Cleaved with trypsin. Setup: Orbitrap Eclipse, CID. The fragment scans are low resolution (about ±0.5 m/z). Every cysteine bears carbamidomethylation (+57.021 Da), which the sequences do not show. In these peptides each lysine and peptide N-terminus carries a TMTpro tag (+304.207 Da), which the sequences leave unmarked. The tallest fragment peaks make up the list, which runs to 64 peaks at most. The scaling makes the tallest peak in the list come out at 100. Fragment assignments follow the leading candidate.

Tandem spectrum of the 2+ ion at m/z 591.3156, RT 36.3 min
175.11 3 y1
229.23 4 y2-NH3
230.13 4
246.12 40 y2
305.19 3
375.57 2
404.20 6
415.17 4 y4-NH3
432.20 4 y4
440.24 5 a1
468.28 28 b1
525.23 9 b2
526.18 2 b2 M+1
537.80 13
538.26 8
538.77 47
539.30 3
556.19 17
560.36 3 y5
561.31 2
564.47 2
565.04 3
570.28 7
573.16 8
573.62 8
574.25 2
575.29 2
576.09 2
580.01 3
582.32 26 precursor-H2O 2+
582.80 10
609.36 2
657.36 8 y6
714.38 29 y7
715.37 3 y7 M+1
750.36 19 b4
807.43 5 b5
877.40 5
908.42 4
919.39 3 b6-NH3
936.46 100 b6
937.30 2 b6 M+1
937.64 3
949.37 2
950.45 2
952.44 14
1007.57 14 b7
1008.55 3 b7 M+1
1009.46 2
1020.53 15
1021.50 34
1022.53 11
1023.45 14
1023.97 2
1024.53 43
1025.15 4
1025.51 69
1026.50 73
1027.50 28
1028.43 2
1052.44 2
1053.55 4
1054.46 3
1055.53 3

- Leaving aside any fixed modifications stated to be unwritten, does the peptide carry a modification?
  The answer is no.

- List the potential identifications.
  YGPQGEAR (prob. 99%)